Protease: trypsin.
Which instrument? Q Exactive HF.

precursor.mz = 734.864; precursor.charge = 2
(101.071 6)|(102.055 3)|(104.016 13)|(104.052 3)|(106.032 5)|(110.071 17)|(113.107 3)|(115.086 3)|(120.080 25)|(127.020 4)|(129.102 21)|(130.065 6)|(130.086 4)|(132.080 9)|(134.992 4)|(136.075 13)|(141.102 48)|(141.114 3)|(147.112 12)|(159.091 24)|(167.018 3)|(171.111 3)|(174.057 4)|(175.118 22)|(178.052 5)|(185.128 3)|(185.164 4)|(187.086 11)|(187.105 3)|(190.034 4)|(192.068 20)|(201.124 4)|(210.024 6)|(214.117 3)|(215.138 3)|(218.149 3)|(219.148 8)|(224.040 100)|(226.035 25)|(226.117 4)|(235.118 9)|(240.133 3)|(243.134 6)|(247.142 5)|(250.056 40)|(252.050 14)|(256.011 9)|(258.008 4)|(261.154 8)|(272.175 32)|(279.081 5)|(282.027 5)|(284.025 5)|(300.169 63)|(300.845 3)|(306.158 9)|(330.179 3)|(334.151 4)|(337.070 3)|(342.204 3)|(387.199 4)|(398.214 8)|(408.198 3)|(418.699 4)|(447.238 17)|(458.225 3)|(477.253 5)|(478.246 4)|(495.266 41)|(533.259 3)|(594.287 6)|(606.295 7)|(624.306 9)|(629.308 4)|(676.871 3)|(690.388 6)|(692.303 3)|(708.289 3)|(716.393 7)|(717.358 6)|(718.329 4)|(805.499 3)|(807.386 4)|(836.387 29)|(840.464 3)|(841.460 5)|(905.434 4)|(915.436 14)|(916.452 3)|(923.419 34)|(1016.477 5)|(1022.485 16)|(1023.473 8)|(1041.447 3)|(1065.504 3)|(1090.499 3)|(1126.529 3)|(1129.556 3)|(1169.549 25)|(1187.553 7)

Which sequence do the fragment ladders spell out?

The precursor has m/z 734.864 and charge 2+, which gives a neutral mass of 1467.713 Da.

The y series goes from the C-terminus, and its starting value is water plus a proton (19.018):
y1 147.112: +128.094 = K
y2 261.154: +114.042 = N
y3 398.214: +137.060 = H
y4 495.266: +97.052 = P
y5 624.306: +129.040 = E
y7 836.387: +212.081 = a gap that fits D + P (order open)
y8 923.419: +87.032 = S
y9 1022.485: +99.066 = V
y10 1169.549: +147.064 = F
Last y ion to whole peptide (MH+): 299.17 = a gap that fits L/I + W (order open)

Start at 1.007 (a proton) and follow the b series from the N-terminus:
b2 300.169: +299.162 = a gap that fits L/I + W (order open)
b3 447.238: +147.069 = F

These steps get as far as (299.162 Da)FVS(212.081 Da)EPHNK, leaving the gaps open.

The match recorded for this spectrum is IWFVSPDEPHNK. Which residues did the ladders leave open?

IW weighs 299.163, for the gap of 299.162.
PD weighs 212.080, for the gap of 212.081.
Whole peptide: calculated 1467.715 Da, measured 1467.713.

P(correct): 0.99
Matched peaks: 300.17 is b(2) | 495.27 is y(4) | 923.42 is y(8) | 272.18 is a(2) | 836.39 is y(7) | 120.08 is immonium F | 1169.55 is y(10) | 159.09 is immonium W | 129.10 is y(1)-H2O | 447.24 is b(3) | 110.07 is immonium H | 1022.49 is y(9) | 147.11 is y(1) | 624.31 is y(5) | 398.21 is y(3) | 261.15 is y(2) | 606.30 is y(5)-H2O | 477.25 is y(4)-H2O | 130.09 is y(1)-NH3 | 418.70 is y(7)++ | 102.06 is immonium E